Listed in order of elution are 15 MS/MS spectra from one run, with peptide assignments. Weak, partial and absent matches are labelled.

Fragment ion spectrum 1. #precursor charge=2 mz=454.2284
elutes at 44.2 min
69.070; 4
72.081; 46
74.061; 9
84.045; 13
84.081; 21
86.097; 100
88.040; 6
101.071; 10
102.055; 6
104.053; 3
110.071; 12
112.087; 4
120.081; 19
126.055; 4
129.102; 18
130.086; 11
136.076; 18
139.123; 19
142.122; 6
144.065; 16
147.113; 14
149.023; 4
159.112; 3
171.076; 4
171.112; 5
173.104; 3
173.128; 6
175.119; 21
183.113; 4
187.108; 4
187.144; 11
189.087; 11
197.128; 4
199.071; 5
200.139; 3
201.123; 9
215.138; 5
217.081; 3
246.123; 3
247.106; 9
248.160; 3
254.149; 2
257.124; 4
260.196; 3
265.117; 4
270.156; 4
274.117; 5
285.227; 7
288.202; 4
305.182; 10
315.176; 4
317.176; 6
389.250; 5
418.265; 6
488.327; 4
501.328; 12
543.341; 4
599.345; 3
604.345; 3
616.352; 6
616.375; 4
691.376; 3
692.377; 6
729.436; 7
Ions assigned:
- 74.06: imm(T)
- 84.08: imm(K-NH3)
- 86.10: imm(L/I)
- 88.04: a1
- 129.10: y1-H2O
- 130.09: y1-NH3
- 147.11: y1
- 189.09: a2
- 199.07: b2-H2O
- 201.12: y4-NH3^2+
- 217.08: b2
- 248.16: y2
- 305.18: y3
- 418.27: y4
- 604.35: y5
- 691.38: y6
Best candidate: DTSWIGTK
Posterior probability: 0.99
Formula: C40H62N10O14; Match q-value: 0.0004; From protein: Protein kinase (A0A3Q0KIA3); Precursor neutral mass: 906.442 Da; Residues whose order the peaks leave open: D1-T2

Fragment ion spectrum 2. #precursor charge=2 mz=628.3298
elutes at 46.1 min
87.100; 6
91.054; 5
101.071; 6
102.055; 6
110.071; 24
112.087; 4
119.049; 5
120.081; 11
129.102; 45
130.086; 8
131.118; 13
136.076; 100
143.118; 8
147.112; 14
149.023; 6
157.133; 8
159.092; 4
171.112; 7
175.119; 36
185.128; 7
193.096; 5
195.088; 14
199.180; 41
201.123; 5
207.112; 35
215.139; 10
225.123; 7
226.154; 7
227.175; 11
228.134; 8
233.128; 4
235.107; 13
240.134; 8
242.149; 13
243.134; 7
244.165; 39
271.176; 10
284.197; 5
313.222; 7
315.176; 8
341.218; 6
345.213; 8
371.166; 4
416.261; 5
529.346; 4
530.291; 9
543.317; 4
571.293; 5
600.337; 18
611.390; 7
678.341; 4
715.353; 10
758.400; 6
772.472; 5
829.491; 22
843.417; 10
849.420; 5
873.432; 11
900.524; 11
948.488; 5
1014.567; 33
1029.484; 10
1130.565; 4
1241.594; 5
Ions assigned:
- 110.07: imm(H)
- 112.09: imm(R-NH3)
- 175.12: y1
- 195.09: b2
- 416.26: y4
- 849.42: y8
- 948.49: y9
Best candidate: GHIVC(+57.02)VSSIAGR
Posterior probability: 0.75
Lower-ranked matches: EIDDSINKPPK [0.05]
Different peptides fit this precursor.
Precursor neutral mass: 1254.645 Da
Probably mixed in: IQNAGGSVIIQR, 2+, precursor 628.36. Ions: b2 242.15, y4 529.35, y8 829.49, y9 900.52, y10 1014.57

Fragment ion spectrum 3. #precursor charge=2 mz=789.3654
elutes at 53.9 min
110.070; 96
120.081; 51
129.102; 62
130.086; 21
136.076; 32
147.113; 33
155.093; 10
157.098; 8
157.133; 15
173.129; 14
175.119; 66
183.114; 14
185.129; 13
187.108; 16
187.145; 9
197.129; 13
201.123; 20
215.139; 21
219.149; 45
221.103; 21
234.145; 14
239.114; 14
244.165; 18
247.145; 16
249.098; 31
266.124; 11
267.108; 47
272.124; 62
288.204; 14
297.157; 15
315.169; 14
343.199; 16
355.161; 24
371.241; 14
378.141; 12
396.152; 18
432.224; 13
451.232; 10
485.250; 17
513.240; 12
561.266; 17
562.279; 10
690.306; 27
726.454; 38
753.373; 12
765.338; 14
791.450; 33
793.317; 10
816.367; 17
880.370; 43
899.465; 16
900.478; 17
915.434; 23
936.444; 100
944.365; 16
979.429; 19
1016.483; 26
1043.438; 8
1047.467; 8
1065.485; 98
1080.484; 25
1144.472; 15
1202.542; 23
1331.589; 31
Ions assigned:
- 110.07: imm(H)
- 120.08: imm(F)
- 175.12: y1
- 219.15: a2
- 247.15: b2
- 378.14: internal EHE-H2O
- 396.15: internal EHE
- 432.22: y3
- 561.27: y4
- 690.31: y5
- 936.44: y7
- 1047.47: y8-H2O
- 1065.49: y8
- 1202.54: y9
- 1331.59: y10
Best candidate: FVEHEFVEEQER
Posterior probability: 0.99
Formula: C70H100N18O24; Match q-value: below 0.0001; From protein: Putative centrosomal protein of 135 kDa (Cep135 protein) (Centrosomal protein 4) (A0A3Q0KPZ2); Precursor neutral mass: 1576.716 Da; Residues whose order the peaks leave open: F1-V2, F6-V7, Q10-E11

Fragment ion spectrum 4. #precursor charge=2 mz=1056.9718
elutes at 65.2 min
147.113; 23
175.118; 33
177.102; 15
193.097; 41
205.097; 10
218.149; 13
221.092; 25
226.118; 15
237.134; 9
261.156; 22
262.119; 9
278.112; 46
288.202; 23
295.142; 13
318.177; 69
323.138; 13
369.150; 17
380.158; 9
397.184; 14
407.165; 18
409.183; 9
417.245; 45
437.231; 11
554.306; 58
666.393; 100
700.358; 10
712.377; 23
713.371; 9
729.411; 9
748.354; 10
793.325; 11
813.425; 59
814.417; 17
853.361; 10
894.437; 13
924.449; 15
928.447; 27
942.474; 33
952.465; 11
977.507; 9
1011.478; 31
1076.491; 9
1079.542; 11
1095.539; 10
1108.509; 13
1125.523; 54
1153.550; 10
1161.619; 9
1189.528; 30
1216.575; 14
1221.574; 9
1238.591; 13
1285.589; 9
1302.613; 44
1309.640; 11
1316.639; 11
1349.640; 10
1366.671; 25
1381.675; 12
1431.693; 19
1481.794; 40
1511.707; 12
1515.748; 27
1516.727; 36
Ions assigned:
- 147.11: y1
- 193.10: a2
- 221.09: b2
- 261.16: y2
- 262.12: internal GFG
- 278.11: b3
- 318.18: y3
- 397.18: internal TGTH
- 417.25: y4
- 554.31: y5
- 712.38: y7
- 793.33: b10-H2O
- 813.43: y8
- 928.45: y9
- 1125.52: y11-CH4SO
- 1189.53: y11
- 1285.59: y12-NH3
- 1302.61: y12
- 1366.67: y14-CH4SO
Best candidate: GYGFGGGSGALNM(+15.99)DTGTHVGNK
Posterior probability: 0.99
Formula: C88H133N27O32S; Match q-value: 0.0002; From protein: Putative crp1/csrp1/crip1 (G4VJG3); Precursor neutral mass: 2111.929 Da; Residues whose order the peaks leave open: G1-Y2, F4-A10, N12-M13, G16-T17

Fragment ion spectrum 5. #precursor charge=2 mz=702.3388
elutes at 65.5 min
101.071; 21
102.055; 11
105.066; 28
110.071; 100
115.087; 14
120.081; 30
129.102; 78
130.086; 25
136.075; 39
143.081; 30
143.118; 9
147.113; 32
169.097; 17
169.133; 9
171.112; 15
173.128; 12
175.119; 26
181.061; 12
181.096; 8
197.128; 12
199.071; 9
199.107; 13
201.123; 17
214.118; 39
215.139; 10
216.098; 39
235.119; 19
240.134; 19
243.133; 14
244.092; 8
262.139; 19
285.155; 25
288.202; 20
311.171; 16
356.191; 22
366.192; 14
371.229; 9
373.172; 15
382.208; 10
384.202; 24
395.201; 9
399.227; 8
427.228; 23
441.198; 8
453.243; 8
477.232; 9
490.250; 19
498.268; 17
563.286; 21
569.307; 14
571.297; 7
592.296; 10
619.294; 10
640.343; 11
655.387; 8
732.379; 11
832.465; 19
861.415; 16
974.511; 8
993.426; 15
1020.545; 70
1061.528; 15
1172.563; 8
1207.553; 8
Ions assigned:
- 101.07: imm(Q)
- 129.10: y1-H2O
- 130.09: y1-NH3
- 147.11: y1
- 169.13: a2
- 197.13: b2
- 262.14: y2
- 477.23: y4
- 993.43: y8
- 1207.55: y10
Best candidate: VPTIDQC(+57.02)LTNDK
Posterior probability: 0.90
Formula: C58H98N16O22S; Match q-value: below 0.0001; From protein: NADH dehydrogenase [ubiquinone] 1 beta subcomplex subunit 10 (G4VK46); Precursor neutral mass: 1402.663 Da; Residues whose order the peaks leave open: V1-P2, T3-I4, D5-L8, T9-N10
Probably mixed in: AAAAAAAAAAAASASANNDTTNEK, 3+, precursor 702.00. Ions: b2 143.08, b3 214.12, b4 285.16, b5 356.19, b6 427.23, b7 498.27, b8 569.31, y5 592.30, b9 640.34

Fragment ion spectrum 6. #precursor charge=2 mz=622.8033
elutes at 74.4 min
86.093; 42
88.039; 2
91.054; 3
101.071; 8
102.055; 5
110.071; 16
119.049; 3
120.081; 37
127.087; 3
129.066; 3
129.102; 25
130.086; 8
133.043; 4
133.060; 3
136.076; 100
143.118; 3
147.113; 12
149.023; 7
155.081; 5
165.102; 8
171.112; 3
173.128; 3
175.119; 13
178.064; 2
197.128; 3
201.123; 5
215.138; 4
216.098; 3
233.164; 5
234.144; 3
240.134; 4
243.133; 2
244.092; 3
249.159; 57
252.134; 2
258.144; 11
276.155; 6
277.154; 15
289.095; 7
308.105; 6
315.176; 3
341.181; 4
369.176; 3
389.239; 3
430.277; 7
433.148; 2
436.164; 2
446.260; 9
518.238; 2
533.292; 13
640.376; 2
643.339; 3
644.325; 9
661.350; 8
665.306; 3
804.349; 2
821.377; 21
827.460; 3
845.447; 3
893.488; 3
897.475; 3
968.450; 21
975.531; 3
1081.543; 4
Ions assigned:
- 101.07: imm(Q)
- 102.06: imm(E)
- 120.08: imm(F)
- 129.10: y1-H2O
- 130.09: y1-NH3
- 133.04: imm(C(cam))
- 136.08: imm(Y)
- 143.12: internal GI-CO
- 147.11: y1
- 171.11: internal GI
- 215.14: internal IE-CO
- 216.10: internal QS
- 243.13: internal IE
- 249.16: a2
- 258.14: y2-H2O
- 276.16: y2
- 277.15: b2
- 289.10: internal C(+57.02)Q
- 308.11: internal FC(+57.02)
- 389.24: y3
- 433.15: internal C(+57.02)QSG
- 436.16: internal FC(+57.02)Q
- 446.26: y4
- 533.29: y5
- 643.34: y6-H2O
- 644.33: y6-NH3
- 661.35: y6
- 804.35: y7-NH3
- 821.38: y7
- 968.45: y8
- 1081.54: y9
Best candidate: YLFC(+57.02)QSGIEK
Posterior probability: 0.99
Formula: C56H85N13O17S; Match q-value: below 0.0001; From protein: PID domain-containing protein (G4LX29); Precursor neutral mass: 1243.592 Da; Residues whose order the peaks leave open: none

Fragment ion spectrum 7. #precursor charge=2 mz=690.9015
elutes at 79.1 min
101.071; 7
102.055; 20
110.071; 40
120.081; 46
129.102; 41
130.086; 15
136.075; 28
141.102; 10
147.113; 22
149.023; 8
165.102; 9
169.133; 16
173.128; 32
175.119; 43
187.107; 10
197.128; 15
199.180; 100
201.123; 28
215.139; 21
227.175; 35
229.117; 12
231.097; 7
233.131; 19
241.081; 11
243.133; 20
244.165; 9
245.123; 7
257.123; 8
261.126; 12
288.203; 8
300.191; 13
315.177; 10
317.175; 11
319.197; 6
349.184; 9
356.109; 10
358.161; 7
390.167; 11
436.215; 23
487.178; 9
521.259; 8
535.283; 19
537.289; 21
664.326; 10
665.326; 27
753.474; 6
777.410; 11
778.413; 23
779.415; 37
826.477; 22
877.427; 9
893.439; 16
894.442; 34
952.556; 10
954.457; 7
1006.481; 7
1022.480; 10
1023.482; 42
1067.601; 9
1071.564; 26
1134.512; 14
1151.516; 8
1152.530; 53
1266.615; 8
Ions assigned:
- 110.07: imm(H)
- 173.13: a2
- 175.12: y1
- 201.12: b2
- 753.47: y6
- 952.56: y9
- 1067.60: y10
Best candidate: SLLDGAAHLSLKR
Posterior probability: 0.90
Formula: C60H105N19O18; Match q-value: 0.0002; From protein: RRM domain-containing protein (A0A5K4F3L3); Precursor neutral mass: 1379.788 Da; Residues whose order the peaks leave open: S1-L2, G5-A7, H8-K12

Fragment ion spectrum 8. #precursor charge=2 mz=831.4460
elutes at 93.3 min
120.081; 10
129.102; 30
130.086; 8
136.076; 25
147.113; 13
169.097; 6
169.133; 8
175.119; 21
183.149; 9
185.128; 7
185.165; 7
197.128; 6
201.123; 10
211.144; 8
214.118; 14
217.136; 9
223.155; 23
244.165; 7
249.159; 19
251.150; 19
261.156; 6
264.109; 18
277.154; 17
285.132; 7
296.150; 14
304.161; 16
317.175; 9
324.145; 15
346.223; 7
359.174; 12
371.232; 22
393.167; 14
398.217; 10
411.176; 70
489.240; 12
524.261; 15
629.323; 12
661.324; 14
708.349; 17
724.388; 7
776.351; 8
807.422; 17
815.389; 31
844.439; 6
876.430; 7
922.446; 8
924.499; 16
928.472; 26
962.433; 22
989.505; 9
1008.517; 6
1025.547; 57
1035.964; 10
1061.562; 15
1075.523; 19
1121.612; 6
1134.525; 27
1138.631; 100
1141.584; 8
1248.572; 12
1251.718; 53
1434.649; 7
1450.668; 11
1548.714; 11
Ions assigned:
- 175.12: y1
- 393.17: b3-H2O
- 411.18: b3
- 524.26: b4
- 724.39: y6
- 924.50: y8
- 1008.52: y9-NH3
- 1025.55: y9
- 1121.61: y10-NH3
- 1138.63: y10
- 1251.72: y11
Best candidate: SWHIITSINQHLGR
Posterior probability: 0.90
Formula: C74H116N24O20; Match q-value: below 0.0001; Precursor neutral mass: 1660.877 Da; Residues whose order the peaks leave open: S1-H3, S7-I8, N9-G13

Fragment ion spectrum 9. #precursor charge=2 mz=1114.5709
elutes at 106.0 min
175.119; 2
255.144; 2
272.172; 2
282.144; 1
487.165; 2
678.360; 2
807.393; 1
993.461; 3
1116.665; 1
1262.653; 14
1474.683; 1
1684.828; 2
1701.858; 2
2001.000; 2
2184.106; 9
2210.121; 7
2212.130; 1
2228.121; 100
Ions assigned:
- 175.12: y1
- 255.14: y2-NH3
- 272.17: y2
- 678.36: y6
- 807.39: y7
- 993.46: y9
- 1262.65: y11
- 1474.68: y13-NH3
- 1684.83: y15-NH3
- 1701.86: y15
- 2001.00: y18
- 2228.12: parent
Best candidate: GGLPTTPINDLRGEEAATYPR
Posterior probability: 0.90
Formula: C96H154N28O33; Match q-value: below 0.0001; From protein: Adducin related protein (A0A5K4EIA9); Precursor neutral mass: 2227.127 Da; Residues whose order the peaks leave open: G1-L3, P4-T6, P7-D10, L11-R12, G13-E14, A16-Y19

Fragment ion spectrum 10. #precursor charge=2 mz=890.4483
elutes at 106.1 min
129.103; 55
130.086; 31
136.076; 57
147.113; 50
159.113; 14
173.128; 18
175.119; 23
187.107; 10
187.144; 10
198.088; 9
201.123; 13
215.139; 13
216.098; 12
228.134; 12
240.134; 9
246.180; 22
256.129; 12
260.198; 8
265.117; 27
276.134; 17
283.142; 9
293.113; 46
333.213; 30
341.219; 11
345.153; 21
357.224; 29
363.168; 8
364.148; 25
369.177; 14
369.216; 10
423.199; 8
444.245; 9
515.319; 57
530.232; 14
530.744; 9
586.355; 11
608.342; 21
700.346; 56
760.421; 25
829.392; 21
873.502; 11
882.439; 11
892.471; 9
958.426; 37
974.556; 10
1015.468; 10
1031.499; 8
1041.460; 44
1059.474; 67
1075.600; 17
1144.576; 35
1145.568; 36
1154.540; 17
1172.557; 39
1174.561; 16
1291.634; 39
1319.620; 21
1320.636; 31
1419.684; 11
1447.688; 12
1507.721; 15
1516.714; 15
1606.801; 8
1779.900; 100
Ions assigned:
- 129.10: y1-H2O
- 130.09: y1-NH3
- 147.11: y1
- 173.13: a2
- 201.12: b2
- 246.18: y2
- 333.21: y3
- 345.15: internal FQS-H2O
- 357.22: b3
- 363.17: internal FQS
- 444.25: y4-NH3
- 530.23: b9^2+
- 608.34: y5
- 700.35: b6
- 829.39: b7
- 958.43: b8
- 1041.46: b9-H2O
- 1059.47: b9
- 1154.54: b10-H2O
- 1172.56: b10
- 1291.63: a11
- 1319.62: b11
- 1419.68: a12
- 1447.69: b12
- 1516.71: b13-H2O
- 1779.90: parent
Best candidate: SLRPMDEETIFQSVK
Posterior probability: 0.99
Formula: C77H126N20O26S; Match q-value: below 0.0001; From protein: Pyruvate dehydrogenase E1 component subunit beta (A0A3Q0KBK2); Precursor neutral mass: 1778.882 Da; Residues whose order the peaks leave open: S1-L2, P4-D6

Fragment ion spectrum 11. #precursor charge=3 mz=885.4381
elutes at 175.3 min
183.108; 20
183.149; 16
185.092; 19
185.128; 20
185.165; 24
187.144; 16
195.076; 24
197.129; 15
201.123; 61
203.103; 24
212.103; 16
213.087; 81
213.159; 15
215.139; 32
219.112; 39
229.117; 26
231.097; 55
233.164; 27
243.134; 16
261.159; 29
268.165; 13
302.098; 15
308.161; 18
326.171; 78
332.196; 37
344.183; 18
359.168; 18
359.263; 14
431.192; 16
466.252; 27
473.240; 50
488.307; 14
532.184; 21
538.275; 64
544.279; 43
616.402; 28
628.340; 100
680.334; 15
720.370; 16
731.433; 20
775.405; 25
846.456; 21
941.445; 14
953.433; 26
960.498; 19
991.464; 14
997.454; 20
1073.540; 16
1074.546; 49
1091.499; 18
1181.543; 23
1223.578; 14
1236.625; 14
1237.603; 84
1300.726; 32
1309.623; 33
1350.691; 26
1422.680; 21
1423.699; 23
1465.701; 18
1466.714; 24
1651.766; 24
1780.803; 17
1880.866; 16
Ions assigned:
- 203.10: a2
- 213.09: b2-H2O
- 231.10: b2
- 302.10: internal GED
- 326.17: b3-H2O
- 332.20: internal IFA
- 344.18: b3
- 359.26: y3
- 473.24: b4-H2O
- 488.31: y4
- 544.28: b5-H2O
- 616.40: y5
- 731.43: y6
- 1073.54: y9
- 1236.63: y10
- 1880.87: y16
Best candidate: ETIFAIVTEGEDIYNNNDKELVK
Posterior probability: 0.90
Formula: C117H184N28O42; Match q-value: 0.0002; Precursor neutral mass: 2653.292 Da; Residues whose order the peaks leave open: E1-T2, F4-V7, T8-I13, L21-K23

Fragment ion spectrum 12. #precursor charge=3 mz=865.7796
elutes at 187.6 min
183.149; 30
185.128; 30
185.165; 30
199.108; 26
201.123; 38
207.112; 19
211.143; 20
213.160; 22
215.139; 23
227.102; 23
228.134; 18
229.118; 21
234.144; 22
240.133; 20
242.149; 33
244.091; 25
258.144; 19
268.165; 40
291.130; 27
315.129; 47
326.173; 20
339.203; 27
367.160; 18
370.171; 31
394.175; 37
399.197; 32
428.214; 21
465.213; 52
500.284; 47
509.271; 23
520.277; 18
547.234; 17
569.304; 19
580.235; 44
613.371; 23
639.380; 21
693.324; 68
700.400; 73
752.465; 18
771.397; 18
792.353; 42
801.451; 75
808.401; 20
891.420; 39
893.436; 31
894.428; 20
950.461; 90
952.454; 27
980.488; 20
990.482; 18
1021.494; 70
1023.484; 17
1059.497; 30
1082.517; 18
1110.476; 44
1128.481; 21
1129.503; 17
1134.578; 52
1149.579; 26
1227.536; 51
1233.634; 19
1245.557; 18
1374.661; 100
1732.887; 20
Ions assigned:
- 242.15: b2
- 258.14: y2-H2O
- 509.27: b5-NH3
- 639.38: b6
- 752.47: b7
- 792.35: y6
- 891.42: y7
- 990.48: y8
- 1374.66: y12
Best candidate: LQIGNILPIGAMPEGTVVC(+57.02)NLEEK
Posterior probability: 0.90
Formula: C113H191N29O36S2; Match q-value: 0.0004; From protein: Large ribosomal subunit protein uL2 (G4LY29); Precursor neutral mass: 2594.317 Da; Residues whose order the peaks leave open: L1-Q2, I3-I6, P8-M12, P13-T16, C19-K24

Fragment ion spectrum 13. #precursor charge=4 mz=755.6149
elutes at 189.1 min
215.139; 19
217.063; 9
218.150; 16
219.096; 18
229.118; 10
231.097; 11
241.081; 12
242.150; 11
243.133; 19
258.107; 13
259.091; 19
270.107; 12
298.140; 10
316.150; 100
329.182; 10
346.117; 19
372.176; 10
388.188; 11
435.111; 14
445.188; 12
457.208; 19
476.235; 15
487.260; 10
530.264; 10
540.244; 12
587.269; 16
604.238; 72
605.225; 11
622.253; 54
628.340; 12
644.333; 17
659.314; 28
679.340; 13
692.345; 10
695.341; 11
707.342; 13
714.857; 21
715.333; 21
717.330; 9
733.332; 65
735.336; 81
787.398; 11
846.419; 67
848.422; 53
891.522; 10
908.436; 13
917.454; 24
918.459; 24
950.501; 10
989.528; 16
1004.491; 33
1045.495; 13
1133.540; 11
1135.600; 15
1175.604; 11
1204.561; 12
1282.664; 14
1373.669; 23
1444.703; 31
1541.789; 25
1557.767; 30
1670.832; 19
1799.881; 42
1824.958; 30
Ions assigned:
- 218.15: y2
- 329.18: y3-H2O
- 372.18: internal EEL
- 476.24: y4
- 587.27: y5-NH3
- 715.33: y6-H2O
- 733.33: y6
- 846.42: y7
- 908.44: b15^2+
- 917.45: y8
- 918.46: y8 iso1
- 1004.49: y9
- 1133.54: y10
- 1204.56: y11
- 1373.67: b11
- 1444.70: b12
- 1557.77: b13
Best candidate: RLEM(+15.99)EKEELQAALEEAESALEQEEAK
Posterior probability: 0.90
Formula: C125H207N33O51S; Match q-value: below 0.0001; Precursor neutral mass: 3018.430 Da; Residues whose order the peaks leave open: R1-A11, E21-Q22, A25-K26

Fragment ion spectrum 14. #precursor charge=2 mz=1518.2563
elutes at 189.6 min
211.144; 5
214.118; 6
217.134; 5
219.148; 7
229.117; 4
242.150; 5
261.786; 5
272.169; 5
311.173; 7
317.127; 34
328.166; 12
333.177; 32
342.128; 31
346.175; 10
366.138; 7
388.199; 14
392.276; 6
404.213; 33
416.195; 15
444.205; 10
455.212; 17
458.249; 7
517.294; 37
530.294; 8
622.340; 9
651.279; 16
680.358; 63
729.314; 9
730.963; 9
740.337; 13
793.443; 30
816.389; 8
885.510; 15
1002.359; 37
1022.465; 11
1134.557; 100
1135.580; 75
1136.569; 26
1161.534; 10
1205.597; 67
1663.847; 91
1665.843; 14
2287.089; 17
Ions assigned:
- 214.12: internal NV
- 229.12: internal DI
- 242.15: internal LAG
- 317.13: b3
- 328.17: internal TPF-H2O
- 333.18: y3
- 342.13: internal PED
- 346.18: internal TPF
- 388.20: a4
- 404.21: y4
- 416.20: b4
- 455.21: internal PEDI
- 517.29: y5
- 530.29: internal PFTLA
- 680.36: y6
- 740.34: b7-NH3
- 793.44: y7
- 1134.56: y10
- 1205.60: y11
- 1663.85: y15
Best candidate: AMNVLNNNETLGTPFTLAPEDIYLAGEK
Posterior probability: 0.90
Formula: C134H211N33O45S; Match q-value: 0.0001; Precursor neutral mass: 3034.498 Da; Residues whose order the peaks leave open: A1-N3, L5-T13, P14-L17, P19-D21, G26-K28

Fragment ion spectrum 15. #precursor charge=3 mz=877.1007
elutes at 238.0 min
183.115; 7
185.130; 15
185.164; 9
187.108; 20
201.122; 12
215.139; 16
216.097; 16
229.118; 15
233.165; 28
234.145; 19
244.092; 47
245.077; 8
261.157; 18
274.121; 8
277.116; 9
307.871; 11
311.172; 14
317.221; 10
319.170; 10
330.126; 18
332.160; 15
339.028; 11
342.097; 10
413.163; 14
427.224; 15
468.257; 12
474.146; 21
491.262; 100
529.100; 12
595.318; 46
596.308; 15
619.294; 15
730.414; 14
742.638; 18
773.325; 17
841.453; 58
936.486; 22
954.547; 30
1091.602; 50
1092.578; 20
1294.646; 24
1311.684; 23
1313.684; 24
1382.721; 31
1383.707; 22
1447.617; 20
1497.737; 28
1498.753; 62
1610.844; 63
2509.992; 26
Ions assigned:
- 187.11: b2
- 244.09: internal DAG
- 319.17: y3
- 413.16: b4-NH3
- 474.15: internal NEDD
- 595.32: y5
- 841.45: y7
- 954.55: y8
- 1091.60: y9
- 1294.65: y11-NH3
- 1311.68: y11
- 1382.72: y12
- 1497.74: y13
- 1610.84: y14
Best candidate: SVNEDDVFLIDAGYHLFVYIGSR
Posterior probability: 0.90
Formula: C121H177N29O37; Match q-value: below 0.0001; From protein: Putative gelsolin (A0A3Q0KUI2); Precursor neutral mass: 2628.280 Da; Residues whose order the peaks leave open: S1-V2, N3-L9, G13-Y14, F17-V18, Y19-I20, G21-R23

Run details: Sample origin: Schistosoma mansoni. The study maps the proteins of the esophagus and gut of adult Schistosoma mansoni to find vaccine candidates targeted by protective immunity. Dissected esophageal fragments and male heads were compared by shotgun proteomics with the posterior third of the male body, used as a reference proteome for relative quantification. Conditions of this sample: material: male posterior third (back end); time: adult, 45 days after mouse infection; sex: male. Protease for the digest: trypsin.